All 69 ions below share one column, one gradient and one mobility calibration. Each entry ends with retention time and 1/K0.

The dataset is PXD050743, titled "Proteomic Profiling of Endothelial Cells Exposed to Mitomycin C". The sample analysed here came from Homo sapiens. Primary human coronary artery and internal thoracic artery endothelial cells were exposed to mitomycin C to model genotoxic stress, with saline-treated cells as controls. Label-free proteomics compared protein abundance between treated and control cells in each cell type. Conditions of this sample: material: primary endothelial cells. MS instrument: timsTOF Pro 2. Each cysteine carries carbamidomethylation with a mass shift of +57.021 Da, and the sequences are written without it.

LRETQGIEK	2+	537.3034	7.6	0.901
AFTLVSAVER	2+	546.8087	36.7	0.864
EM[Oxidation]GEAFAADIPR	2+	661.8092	28.0	0.953
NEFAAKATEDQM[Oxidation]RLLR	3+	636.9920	35.0	0.914
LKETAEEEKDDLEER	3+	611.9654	10.0	0.888
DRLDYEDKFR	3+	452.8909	15.8	0.781
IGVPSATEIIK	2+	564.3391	35.8	0.878
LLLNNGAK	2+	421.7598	15.3	0.779
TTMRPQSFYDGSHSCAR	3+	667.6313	14.2	0.936
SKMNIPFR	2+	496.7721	20.9	0.834
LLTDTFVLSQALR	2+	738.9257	54.9	1.028
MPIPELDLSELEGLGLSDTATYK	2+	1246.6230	61.5	1.303
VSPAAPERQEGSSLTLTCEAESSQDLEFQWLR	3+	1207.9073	52.8	1.139
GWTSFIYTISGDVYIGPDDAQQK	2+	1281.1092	60.6	1.320
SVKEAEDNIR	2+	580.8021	7.7	0.902
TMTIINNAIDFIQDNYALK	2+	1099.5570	61.8	1.243
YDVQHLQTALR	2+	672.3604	24.3	0.981
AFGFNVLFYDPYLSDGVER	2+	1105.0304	61.9	1.243
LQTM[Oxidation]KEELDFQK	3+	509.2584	17.3	0.806
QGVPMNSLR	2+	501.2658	17.4	0.840
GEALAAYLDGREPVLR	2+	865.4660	40.7	1.151
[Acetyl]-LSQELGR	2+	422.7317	12.7	0.774
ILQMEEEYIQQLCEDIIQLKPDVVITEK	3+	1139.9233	62.4	1.149
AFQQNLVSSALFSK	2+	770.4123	46.5	1.040
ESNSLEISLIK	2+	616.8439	38.8	0.932
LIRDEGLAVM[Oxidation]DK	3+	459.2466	16.4	0.739
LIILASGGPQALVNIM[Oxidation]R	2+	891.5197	53.5	1.117
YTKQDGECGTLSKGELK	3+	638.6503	10.0	0.927
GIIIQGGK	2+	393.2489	23.3	0.753
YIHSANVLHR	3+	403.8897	10.7	0.766
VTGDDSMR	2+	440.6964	6.5	0.786
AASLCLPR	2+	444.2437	22.0	0.785
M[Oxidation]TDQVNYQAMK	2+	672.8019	13.6	0.952
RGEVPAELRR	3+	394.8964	9.4	0.742
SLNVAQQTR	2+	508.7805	10.3	0.840
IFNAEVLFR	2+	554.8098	49.3	0.890
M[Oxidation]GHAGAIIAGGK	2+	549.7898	9.0	0.877
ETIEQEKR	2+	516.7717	5.9	0.848
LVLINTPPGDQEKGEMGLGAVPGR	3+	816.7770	41.8	1.078
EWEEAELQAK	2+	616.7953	20.4	0.906
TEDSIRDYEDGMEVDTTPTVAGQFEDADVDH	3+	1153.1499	41.6	1.072
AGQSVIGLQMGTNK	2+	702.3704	27.4	0.977
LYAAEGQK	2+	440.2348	7.8	0.778
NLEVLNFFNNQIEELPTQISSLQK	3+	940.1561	62.2	1.029
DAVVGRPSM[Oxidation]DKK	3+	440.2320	6.5	0.723
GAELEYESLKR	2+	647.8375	17.0	0.946
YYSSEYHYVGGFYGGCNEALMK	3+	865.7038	36.7	0.963
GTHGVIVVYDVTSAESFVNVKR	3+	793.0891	45.4	1.029
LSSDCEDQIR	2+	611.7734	10.2	0.915
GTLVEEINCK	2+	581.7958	21.2	0.905
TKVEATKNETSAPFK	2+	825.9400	10.1	1.061
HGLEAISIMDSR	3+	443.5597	31.0	0.785
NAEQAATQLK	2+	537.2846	10.0	0.857
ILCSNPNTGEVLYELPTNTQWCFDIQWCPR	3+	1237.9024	60.8	1.140
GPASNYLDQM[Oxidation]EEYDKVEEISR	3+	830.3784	31.1	0.940
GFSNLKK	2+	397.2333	7.8	0.758
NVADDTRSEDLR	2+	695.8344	9.6	1.003
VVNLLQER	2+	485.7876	25.4	0.830
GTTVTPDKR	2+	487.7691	6.0	0.849
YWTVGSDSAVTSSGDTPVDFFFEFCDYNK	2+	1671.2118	62.1	1.487
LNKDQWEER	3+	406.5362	9.9	0.733
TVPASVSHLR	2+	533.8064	12.6	0.891
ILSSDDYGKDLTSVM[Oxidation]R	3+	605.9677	25.2	0.892
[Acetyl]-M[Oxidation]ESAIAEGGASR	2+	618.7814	13.5	0.967
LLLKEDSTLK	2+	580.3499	19.8	0.953
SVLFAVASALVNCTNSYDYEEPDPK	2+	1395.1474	60.5	1.393
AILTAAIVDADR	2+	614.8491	37.3	0.987
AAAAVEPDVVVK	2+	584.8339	22.3	0.947
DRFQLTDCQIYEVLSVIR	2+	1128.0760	60.9	1.249